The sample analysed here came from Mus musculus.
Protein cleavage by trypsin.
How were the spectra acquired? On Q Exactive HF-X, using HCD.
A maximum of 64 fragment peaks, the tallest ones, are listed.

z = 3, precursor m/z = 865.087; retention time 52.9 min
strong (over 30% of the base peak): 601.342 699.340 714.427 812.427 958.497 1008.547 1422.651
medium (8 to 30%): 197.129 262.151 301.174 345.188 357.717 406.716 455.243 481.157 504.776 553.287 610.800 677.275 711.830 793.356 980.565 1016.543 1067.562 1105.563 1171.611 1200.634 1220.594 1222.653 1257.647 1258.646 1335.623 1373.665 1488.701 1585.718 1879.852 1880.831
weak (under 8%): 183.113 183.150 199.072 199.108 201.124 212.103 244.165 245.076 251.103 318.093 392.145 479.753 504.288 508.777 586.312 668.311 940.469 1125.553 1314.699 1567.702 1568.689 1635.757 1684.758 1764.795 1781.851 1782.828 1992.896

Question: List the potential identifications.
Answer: {"TSRPQELPVYSDDFEDLPNKSR": "firm"}

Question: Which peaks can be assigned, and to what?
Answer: 601.342 is y5 | 812.427 is b7 | 1008.547 is b9 | 958.497 is y8 | 714.427 is y6 | 1422.651 is y12 | 699.340 is b6 | 455.243 is b8(2+) | 1105.563 is y9 | 1171.611 is b10 | 1488.701 is b13 | 301.174 is y5(2+) | 1335.623 is y11 | 1585.718 is y13 | 406.716 is b7(2+) | 357.717 is y6(2+) | 553.287 is y9(2+) | 1220.594 is y10 | 793.356 is y13(2+) | 481.157 is YSDD internal | 262.151 is y2 | 1258.646 is b11 | 1879.852 is b16 | 197.129 is PV internal | 677.275 is PVYSDD internal | 345.188 is b3 | 1373.665 is b12 | 504.776 is b9(2+) | 711.830 is y12(2+) | 610.800 is y10(2+) | 504.288 is y4 | 479.753 is y8(2+) | 586.312 is b10(2+) | 392.145 is DFE internal | 668.311 is y11(2+) | 318.093 is SDD internal | 245.076 is ED internal | 1781.851 is y15 | 251.103 is YS internal | 212.103 is PN internal | 1764.795 is b15 | 1635.757 is b14 | 1992.896 is b17 | 1568.689 is y13-17 | 1567.702 is y13-18

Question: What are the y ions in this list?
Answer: y2, y4, y5, y6, y8, y9, y10, y11, y12, y13 and y15.

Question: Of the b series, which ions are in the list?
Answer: b3, b6, b7, b8, b9, b10, b11, b12, b13, b14, b15, b16 and b17.

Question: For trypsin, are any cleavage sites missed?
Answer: Missed cleavages: 1; C-terminal to K20.